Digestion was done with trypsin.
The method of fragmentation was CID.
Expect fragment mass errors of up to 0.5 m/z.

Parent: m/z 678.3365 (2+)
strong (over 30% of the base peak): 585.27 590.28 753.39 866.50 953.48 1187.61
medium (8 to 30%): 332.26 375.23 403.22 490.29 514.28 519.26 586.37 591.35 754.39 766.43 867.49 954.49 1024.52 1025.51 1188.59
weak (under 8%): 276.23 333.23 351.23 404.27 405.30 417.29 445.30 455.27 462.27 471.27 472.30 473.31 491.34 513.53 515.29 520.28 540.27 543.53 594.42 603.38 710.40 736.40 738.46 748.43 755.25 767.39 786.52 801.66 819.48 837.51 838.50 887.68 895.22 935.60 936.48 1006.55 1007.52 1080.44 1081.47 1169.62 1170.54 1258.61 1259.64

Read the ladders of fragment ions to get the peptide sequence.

The precursor's neutral mass is 1354.658 Da, given m/z 678.3365 and charge 2+.

In the y series, reading runs from the C-terminus and begins at water plus a proton (19.018):
y2 276.23: +257.21 = a gap that may be A + W, or C(+57.02) + P, or E + K/Q, or R + T (this step gives no order)
y3 405.30: +129.07 = E
y4 519.26: +113.96 = N
y5 590.28: +71.02 = A
y6 753.39: +163.11 = Y
y7 866.50: +113.11 = L/I
y8 953.48: +86.98 = S
y9 1024.52: +71.04 = A
y10 1187.61: +163.09 = Y
y11 1258.61: +71.00 = A
The last y ion falls 97.06 short of MH+, which corresponds to P

b ladder from the N-terminus, baseline proton = 1.007:
b 332.26: +331.25 = a stretch that the mass alone does not identify
b 403.22: +70.96 = A
b 490.29: +87.07 = S
b 603.38: +113.09 = L/I
b 766.43: +163.05 = Y
b 837.51: +71.08 = A
b 1080.44: +242.93 = a gap that may be D + K/Q, or E + N, or G + W, or R + S (this step gives no order)
MH+ less water exceeds the last b ion by 257.22, corresponding to a gap that may be A + W, or C(+57.02) + P, or E + K/Q, or R + T (this step gives no order)

The steps fix PAYASLYANE{257.21}, where a mass stands for residues that they leave open. Leu and Ile weigh the same, so both are written L.

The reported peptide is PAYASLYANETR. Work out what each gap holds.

257.21: TR, 257.149 by calculation
Total: 1354.652 Da calculated, 1354.658 Da from the precursor.

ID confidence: 0.99
Labelled peaks:
| m/z | ion |
|---|---|
| 753.39 | y6 |
| 953.48 | y8 |
| 590.28 | y5 |
| 585.27 | b6-18 or y10-18^2 |
| 866.50 | y7 |
| 1187.61 | y10 |
| 1024.52 | y9 |
| 954.49 | y8 M+1 |
| 754.39 | y6 M+1 |
| 519.26 | y4 |
| 403.22 | b4 |
| 332.26 | b3 |
| 1188.59 | y10 M+1 |
| 867.49 | y7 M+1 |
| 1025.51 | y9 M+1 |
| 591.35 | y5 M+1 |
| 490.29 | b5 |
| 766.43 | b7 |
| 375.23 | a4 |
| 1258.61 | y11 |
| 276.23 | y2 |
| 837.51 | b8 |
| 748.43 | b7-18 |
| 472.30 | b5-18 |
| 1080.44 | b10 |
| 603.38 | b6 |
| 819.48 | b8-18 |
| 1259.64 | y11 M+1 |
| 767.39 | b7 M+1 |
| 738.46 | a7 |
| 594.42 | y10^2 |
| 520.28 | y4 M+1 |
| 405.30 | y3 |
| 736.40 | y6-17 |
| 1006.55 | y9-18 |
| 1169.62 | y10-18 |
| 1081.47 | b10 M+1 |
| 404.27 | b4 M+1 |
| 462.27 | a5 |
| 491.34 | b5 M+1 |
| 838.50 | b8 M+1 |